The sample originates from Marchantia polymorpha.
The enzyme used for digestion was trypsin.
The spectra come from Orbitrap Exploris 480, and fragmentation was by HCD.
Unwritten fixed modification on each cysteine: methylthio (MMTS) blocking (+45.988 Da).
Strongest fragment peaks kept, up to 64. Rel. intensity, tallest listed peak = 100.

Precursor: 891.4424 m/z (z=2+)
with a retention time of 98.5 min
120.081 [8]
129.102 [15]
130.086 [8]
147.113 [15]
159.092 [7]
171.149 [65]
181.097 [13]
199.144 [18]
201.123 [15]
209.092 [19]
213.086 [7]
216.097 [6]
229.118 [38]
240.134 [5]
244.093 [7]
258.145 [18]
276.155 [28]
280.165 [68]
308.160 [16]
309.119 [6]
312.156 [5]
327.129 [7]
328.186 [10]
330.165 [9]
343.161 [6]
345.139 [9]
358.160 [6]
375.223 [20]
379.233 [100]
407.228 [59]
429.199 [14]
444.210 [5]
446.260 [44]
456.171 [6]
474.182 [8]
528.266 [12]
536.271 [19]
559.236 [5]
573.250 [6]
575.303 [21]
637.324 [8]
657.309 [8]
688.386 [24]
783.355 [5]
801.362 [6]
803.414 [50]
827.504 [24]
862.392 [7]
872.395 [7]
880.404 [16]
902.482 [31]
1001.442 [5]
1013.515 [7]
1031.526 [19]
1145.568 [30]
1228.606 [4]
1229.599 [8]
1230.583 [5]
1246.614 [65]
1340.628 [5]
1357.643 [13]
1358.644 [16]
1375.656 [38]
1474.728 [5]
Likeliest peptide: (pyro)-QPVVETNEVDLEAVEK (firm)
Share of listed intensity explained: 89%
Precursor neutral mass: 1780.870 Da
Order not fixed by the main ion series: Q1-P2
Fragment assignments: 129.102 is y1-H2O; 130.086 is y1-NH3; 147.113 is y1; 171.149 is int. VV-CO; 181.097 is a2; 199.144 is int. VV; 201.123 is int. VE-CO; 209.092 is b2; 216.097 is int. TN; 229.118 is int. VE; 244.093 is int. NE; 258.145 is y2-H2O; 276.155 is y2; 280.165 is a3; 308.160 is b3; 312.156 is int. VET-H2O; 327.129 is int. ETN-H2O; 328.186 is int. VVE; 330.165 is int. VET; 343.161 is int. NEV; 345.139 is int. ETN; 358.160 is int. DLE; 375.223 is y3; 379.233 is a4; 407.228 is b4; 429.199 is int. DLEA; 444.210 is int. VETN; 446.260 is y4; 474.182 is int. ETNE; 536.271 is b5; 575.303 is y5; 637.324 is b6; 688.386 is y6; 803.414 is y7; 862.392 is b8-H2O; 880.404 is b8; 902.482 is y8; 1013.515 is y9-H2O; 1031.526 is y9; 1145.568 is y10; 1228.606 is y11-H2O; 1229.599 is y11-NH3; 1246.614 is y11; 1357.643 is y12-H2O; 1358.644 is y12-H2O+i; 1375.656 is y12; 1474.728 is y13